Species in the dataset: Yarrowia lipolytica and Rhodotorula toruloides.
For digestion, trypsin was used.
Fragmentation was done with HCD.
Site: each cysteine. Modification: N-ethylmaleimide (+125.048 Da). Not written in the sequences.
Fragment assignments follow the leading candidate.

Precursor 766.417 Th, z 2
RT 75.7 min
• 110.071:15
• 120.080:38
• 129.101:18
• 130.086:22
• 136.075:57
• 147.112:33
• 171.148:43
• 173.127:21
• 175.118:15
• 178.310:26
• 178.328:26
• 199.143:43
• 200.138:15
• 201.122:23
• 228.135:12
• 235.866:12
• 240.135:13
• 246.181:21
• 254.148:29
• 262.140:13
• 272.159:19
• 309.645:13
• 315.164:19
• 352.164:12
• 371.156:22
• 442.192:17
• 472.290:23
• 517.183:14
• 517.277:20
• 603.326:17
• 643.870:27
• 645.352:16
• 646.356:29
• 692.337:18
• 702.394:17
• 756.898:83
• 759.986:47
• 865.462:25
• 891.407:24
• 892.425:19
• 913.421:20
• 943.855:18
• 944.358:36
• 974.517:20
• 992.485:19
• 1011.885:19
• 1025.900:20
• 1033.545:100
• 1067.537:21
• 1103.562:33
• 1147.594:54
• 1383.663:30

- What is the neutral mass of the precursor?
  1530.819 Da, which is the difference m/z − 1.00728 multiplied by 2.

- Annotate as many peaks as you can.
  y9: 1033.55
immonium Y: 136.08
y10: 1147.59
b3-H2O: 254.15
y7: 865.46
y4: 472.29
y9²⁺: 517.28
b3: 272.16
int. SIN: 315.16
y5: 603.33
y6: 702.39
y1: 175.12

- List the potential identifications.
  LASINPAYVMPSLR
Chance of being right: 0.99
Competing matches: n/a

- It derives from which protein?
  Serine/threonine-protein kinase TOR (Rt10032_c03g1473, A0A511KBZ6, Rhodotorula toruloides), residues 615 to 628; it is shared, with other genes numbering 3.

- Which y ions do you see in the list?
  y1, y4, y5, y6, y7, y9 and y10.

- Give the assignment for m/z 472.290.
  m/z 472.290, ion y4, the last 4 residues (PSLR), charge 1+.

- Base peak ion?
  m/z 1033.545 represents y9, namely the last 9 residues (PAYVMPSLR), charge 1+.